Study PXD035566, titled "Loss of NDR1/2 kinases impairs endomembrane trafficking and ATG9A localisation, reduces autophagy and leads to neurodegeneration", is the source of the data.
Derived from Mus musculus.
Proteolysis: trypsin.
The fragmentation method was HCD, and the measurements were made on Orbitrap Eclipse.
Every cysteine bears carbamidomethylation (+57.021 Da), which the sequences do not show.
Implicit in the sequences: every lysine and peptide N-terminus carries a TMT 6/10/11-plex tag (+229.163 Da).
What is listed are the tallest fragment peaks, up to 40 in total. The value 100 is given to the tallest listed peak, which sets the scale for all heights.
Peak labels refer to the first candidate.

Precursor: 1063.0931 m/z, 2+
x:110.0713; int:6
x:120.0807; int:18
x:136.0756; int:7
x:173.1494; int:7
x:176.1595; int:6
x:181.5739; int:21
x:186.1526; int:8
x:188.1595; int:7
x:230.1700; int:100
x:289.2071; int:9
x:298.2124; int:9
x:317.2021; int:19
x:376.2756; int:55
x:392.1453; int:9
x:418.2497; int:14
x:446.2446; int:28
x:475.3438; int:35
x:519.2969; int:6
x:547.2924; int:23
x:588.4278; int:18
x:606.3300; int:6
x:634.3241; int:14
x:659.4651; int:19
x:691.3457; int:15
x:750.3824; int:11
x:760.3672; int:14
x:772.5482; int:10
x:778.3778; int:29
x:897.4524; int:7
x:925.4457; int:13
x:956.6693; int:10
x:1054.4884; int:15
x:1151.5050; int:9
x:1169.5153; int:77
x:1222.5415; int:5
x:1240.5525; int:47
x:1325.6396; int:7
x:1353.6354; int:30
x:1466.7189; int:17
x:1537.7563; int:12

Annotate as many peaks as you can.
  376.2756 y1+ +K
  475.3438 y2+ +V
  588.4278 y3+ +I
  659.4651 y4+ +A
  772.5482 y5+ +L
  956.6693 y7+ +AL
  317.2021 b1+ +S
  446.2446 b2+ +E
  547.2924 b3+ +T
  634.3241 b4+ +S
  691.3457 b5+ +G
  778.3778 b6+ +S
  925.4457 b7+ +F
  1054.4884 b8+ +E
  1169.5153 b9+ +D
  1240.5525 b10+ +A
  1353.6354 b11+ +L
  1466.7189 b12+ +L
  1537.7563 b13+ +A
  760.3672 b6-H2O+
  1151.5050 b9-H2O+
  1222.5415 b10-H2O+
  289.2071 a1+
  418.2497 a2+
  519.2969 a3+
  606.3300 a4+
  750.3824 a6+
  897.4524 a7+
  1325.6396 a11+
  298.2124 internal ALL
  392.1453 internal FED
  120.0807 immonium F
  230.1700 tag ion

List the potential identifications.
{"SETSGSFEDALLAIVK": 0.99}

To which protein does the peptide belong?
Annexin A4 (Anxa4, P97429), residues 226 to 241.

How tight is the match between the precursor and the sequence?
The error is -0.2 ppm, given a calculated m/z of 1063.0933.

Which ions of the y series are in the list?
y1, y2, y3, y4, y5 and y7.